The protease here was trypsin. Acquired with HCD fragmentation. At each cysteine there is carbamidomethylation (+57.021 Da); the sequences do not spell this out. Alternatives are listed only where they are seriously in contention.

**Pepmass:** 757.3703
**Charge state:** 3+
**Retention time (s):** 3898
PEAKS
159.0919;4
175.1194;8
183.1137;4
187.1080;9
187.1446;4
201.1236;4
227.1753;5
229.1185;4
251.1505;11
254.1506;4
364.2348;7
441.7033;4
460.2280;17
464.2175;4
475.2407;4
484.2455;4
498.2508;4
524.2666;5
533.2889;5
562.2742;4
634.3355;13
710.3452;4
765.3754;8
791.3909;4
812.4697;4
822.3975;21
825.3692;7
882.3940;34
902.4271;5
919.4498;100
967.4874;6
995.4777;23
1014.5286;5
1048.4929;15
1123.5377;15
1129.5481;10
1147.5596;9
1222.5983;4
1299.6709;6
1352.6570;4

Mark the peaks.
y1 +R at 175.1194; y4 +MQV at 533.2889; y5 +T at 634.3355; y6 +M at 765.3754; y7 +G at 822.3975; y8 +P at 919.4498; y8^2 at 460.2280; y9 +E at 1048.4929; y10 +V at 1147.5596; b2 +LH at 251.1505; b3 +L at 364.2348; b4 +C at 524.2666; b5 +W at 710.3452; b6 +D at 825.3692; b7 +G at 882.3940; b7^2 at 441.7033; b8 +I at 995.4777; b9 +Q at 1123.5377; b9^2 at 562.2742; b10 +V at 1222.5983; y8-NH3 at 902.4271; y10-H2O at 1129.5481; a8 at 967.4874; internal VE-CO at 201.1236; internal VE at 229.1185; imm(W) at 159.0919

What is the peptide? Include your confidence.
LHLCWDGIQVEPGMTMQVR
Confidence: secure, 99%